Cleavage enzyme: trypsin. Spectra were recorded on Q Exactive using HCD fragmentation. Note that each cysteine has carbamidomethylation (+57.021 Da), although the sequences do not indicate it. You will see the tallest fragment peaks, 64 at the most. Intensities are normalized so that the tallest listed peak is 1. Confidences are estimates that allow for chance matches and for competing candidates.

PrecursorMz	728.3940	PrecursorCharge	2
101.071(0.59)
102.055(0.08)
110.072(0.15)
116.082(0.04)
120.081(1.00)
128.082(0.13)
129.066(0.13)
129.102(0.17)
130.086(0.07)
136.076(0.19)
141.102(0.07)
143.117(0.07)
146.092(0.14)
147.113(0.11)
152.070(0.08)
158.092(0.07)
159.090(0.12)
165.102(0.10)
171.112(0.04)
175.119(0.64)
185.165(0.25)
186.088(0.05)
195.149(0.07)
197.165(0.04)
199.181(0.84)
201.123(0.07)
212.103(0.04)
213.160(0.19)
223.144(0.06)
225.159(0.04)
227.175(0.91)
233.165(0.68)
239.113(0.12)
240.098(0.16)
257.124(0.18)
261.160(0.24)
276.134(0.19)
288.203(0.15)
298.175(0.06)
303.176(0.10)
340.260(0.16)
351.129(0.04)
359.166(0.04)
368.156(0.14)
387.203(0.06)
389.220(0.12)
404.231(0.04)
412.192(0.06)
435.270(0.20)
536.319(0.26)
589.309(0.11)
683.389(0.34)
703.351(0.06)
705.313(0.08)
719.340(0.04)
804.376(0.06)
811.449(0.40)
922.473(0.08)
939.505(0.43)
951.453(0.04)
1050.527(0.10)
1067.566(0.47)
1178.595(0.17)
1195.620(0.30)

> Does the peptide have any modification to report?
No, none.

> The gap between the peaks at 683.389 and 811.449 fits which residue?
The peaks are 128.060 apart, matching glutamine (Q) with residue mass 128.059.

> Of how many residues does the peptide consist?
11 residues in total.

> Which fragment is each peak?
175.119  y1
288.203  y2
435.270  y3
536.319  y4
683.389  y5
811.449  y6
939.505  y7
1067.566  y8
1195.620  y9
261.160  b2
389.220  b3
158.092  y1-NH3
922.473  y7-NH3
1050.527  y8-NH3
1178.595  y9-NH3
589.309  y9-H2O^2+
233.165  a2
257.124  internal QQ
276.134  internal FQ
101.071  Imm-Q
120.081  Imm-F

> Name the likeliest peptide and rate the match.
- LFQQQQFTFIR, probability 99%

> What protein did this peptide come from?
Sperm acrosome associated 9 (SPACA9, A0A674GN57), residues 20 to 30.

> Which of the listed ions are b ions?
b2 and b3.